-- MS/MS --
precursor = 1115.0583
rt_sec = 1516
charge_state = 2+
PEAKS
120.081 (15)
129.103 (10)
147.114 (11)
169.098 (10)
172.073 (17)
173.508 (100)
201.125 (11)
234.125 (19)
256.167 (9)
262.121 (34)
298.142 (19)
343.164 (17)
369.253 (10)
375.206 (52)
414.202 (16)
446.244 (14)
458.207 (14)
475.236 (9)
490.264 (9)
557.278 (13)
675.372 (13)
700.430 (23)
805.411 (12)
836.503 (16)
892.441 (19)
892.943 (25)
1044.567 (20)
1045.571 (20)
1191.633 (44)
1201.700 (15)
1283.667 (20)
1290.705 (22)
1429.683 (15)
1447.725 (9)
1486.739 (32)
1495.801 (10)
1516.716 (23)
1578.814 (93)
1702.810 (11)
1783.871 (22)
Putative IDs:
1. NFLAPAEPDEEIEVTIEQGK (very likely)
Mods: none
Formula: C98H153N23O36
Precursor error: +7.7 ppm
Matched intensity: 33%
Bond coverage: 6 of 19
Protein: Pyruvate carboxylase 2 (PYC2, P32327)
Position in protein: 1028-1047
Protein's organism: Saccharomyces cerevisiae
Measured neutral mass: 2228.102 Da
Fragment matches: 147.114 y1, 675.372 y6, 1486.739 y13, 1783.871 y16, 892.441 y16++, 262.121 b2, 375.206 b3, 446.244 b4, 129.103 y1-H2O, 234.125 a2, 298.142 internal PAE, 120.081 immonium F, 892.943 y16++ iso1

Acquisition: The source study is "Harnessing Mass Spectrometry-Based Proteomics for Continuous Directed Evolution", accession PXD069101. Sample origin: Saccharomyces cerevisiae. Sample details: method: nano C18 LC, Orbitrap Fusion DDA, label-free. Proteolysis was carried out with trypsin. Fragmentation: HCD.